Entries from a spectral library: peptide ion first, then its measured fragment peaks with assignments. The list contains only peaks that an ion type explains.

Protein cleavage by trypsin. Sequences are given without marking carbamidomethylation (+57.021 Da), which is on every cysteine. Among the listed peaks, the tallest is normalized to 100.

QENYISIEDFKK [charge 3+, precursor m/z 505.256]
120.0808 50% [Imm-F]
129.1022 100% [y1-18]
130.0862 23% [y1-17]
136.0757 83% [Imm-Y]
147.1128 28% [y1]
173.1284 62% [internal-IS-28]
183.1120 3% [internal-IS-18]
201.1236 20% [internal-IS]
240.0974 7% [b2-18]
241.0812 16% [b2-17]
245.0758 7% [internal-ED]
250.1184 20% [internal-NY-28]
257.1978 4% [y2-18]
258.1081 11% [b2]
275.2068 20% [y2]
276.1706 19% [internal-FK]
278.1135 8% [internal-NY]
354.1415 13% [b3-18]
355.1237 31% [b3-17]
358.1572 3% [internal-IED]
372.1502 13% [b3]
392.1439 3% [internal-EDF]
422.2755 20% [y3]
445.1921 10% [internal-SIED]
507.2189 4% [a4]
517.2048 30% [b4-18]
535.2142 16% [b4]
537.2998 17% [y4]
648.3286 11% [y5-18]
666.3432 37% [y5]
779.4257 13% [y6]
866.4601 36% [y7]
979.5438 4% [y8]
How sure: near certain, 99%

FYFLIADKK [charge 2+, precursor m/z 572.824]
84.0808 40% [Imm-K-17]
86.0964 100% [Imm-L/I]
120.0807 98% [Imm-F]
129.1024 42% [y1-18]
130.0862 10% [y1-17]
136.0756 77% [Imm-Y]
147.1126 18% [y1]
233.1646 4% [internal-FL-28]
261.1597 11% [internal-FL]
275.2075 17% [y2]
283.1439 62% [a2]
311.1390 28% [b2]
315.1660 3% [internal-ADK]
390.2379 3% [y3]
458.2072 10% [b3]
461.2706 12% [y4]
687.4391 14% [y6]
834.5103 24% [y7]
How sure: near certain, 99%

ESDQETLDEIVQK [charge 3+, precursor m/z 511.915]
129.1022 53% [y1-18]
130.0863 30% [y1-17]
147.1126 42% [y1]
187.1442 26% [internal-TL-28]
197.1275 6% [internal-TL-18]
199.0721 34% [b2-18]
213.0867 16% [internal-ET-18]
215.1388 17% [internal-TL]
217.0818 22% [b2]
227.0663 6% [internal-DE-18]
228.1346 39% [internal-VQ]
229.1178 22% [internal-LD]
231.0974 5% [internal-ET]
243.1342 6% [internal-EI]
244.0926 33% [internal-DQ]
245.0770 67% [internal-DE]
257.1604 44% [y2-18]
258.1079 9% [internal-QE]
258.1444 72% [y2-17]
275.1714 58% [y2]
314.0977 30% [b3-18]
330.1651 7% [internal-TLD]
331.1237 35% [internal-SDQ]
341.1458 7% [internal-QET-18]
358.1610 57% [internal-LDE]
359.1582 17% [internal-QET]
374.2395 94% [y3]
442.1564 26% [b4-18]
457.2282 20% [internal-DEIV]
460.1672 17% [b4]
487.3238 55% [y4]
571.1956 22% [b5-18]
589.2071 24% [b5]
598.3550 9% [y5-18]
616.3665 45% [y5]
672.2465 30% [b6-18]
714.3599 5% [y6-17]
731.3931 100% [y6]
844.4706 20% [y7]
How sure: near certain, 99%

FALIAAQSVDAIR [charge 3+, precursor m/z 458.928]
101.0710 18% [Imm-Q]
120.0806 100% [Imm-F]
143.0817 3% [internal-AA]
157.1335 5% [internal-AL-28]
158.0916 3% [y1-17]
159.0760 31% [internal-DA-28]
175.1188 23% [y1]
185.1284 11% [internal-AL]
187.0714 4% [internal-DA]
191.1178 13% [a2]
200.1024 4% [internal-AQ]
219.1129 21% [b2]
271.1758 3% [y2-17]
288.2043 3% [y2]
332.1960 11% [b3]
359.2400 21% [y3]
369.2463 3% [internal-ALIA]
474.2676 37% [y4]
573.3321 9% [y5]
660.3661 26% [y6]
771.4044 4% [y7-17]
How sure: near certain, 99%